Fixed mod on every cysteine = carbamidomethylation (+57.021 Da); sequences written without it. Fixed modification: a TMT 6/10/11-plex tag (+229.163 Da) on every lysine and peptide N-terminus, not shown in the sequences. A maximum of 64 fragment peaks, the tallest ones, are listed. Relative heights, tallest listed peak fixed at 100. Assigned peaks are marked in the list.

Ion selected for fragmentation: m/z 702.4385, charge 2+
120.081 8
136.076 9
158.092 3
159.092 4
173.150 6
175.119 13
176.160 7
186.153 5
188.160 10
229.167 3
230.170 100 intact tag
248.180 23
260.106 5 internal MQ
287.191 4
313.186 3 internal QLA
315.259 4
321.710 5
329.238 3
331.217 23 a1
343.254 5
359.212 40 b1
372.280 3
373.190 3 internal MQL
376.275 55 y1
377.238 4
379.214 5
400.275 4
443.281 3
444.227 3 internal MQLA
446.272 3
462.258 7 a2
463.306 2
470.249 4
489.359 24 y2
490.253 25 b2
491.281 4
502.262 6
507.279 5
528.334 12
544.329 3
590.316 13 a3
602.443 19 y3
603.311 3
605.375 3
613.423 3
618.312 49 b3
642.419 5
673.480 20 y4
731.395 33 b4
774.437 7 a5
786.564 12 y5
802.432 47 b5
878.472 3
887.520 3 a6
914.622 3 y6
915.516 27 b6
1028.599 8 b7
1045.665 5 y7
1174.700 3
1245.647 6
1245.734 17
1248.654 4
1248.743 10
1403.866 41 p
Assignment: EMQLALIK - 99%
Modified residues: only the fixed ones | Calculated monoisotopic mass: 1402.8624 Da | Error: +0.1 ppm | Bonds covered: 7 of 7 | Neutral mass: 1402.862 Da | Order not shown by the fragments: none

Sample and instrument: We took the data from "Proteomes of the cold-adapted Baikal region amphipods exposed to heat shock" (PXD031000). Recorded for this sample: organism: Eulimnogammarus cyaneus; material: whole body; mixed conditions: heat shock (24.6 °C, 24 h), control 6 °C before and after exposition, pooled reference. The protease used was trypsin. The instrument was Q Exactive. Note that fragments of known charge are reported as if singly charged.